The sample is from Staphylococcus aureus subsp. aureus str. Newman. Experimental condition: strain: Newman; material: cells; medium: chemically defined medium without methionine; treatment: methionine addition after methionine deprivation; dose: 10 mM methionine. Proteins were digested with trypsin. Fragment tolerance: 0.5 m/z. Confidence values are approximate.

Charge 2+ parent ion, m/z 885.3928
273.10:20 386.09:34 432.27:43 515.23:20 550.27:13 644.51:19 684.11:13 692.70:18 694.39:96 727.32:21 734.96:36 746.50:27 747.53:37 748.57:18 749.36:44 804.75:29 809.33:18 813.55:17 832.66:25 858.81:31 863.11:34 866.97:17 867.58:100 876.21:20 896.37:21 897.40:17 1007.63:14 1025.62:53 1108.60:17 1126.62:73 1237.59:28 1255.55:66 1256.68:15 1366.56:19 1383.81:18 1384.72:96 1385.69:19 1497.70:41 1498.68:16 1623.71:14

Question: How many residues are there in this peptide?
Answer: Number of residues: 14.

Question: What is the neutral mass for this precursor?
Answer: Applying (m/z − 1.00728) × 2 yields 1768.771 Da.

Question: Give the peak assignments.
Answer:
y5	694.39
y11	1384.72
y9	1126.62
y10	1255.55
y8	1025.62
y12²⁺	749.36
y3	432.27
y12	1497.70
b3	386.09
y10-H2O	1237.59
b6-H2O	727.32
y7	896.37
precursor-H2O²⁺	876.21
b4	515.23
b2	273.10
b5	644.51
y11-H2O	1366.56
y11+i	1385.69
y11²⁺	692.70
y6	809.33
y9-H2O	1108.60
y13²⁺	813.55
y12+i	1498.68
y10+i	1256.68
b13	1623.71
y11-H2O²⁺	684.11

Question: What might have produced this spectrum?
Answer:
  [Carbamidomethyl]-SQIEETESDFDREK (85%)

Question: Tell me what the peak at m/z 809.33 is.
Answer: The ion observed at m/z 809.33 is y6. It represents the last 6 residues (DFDREK), charge 1+.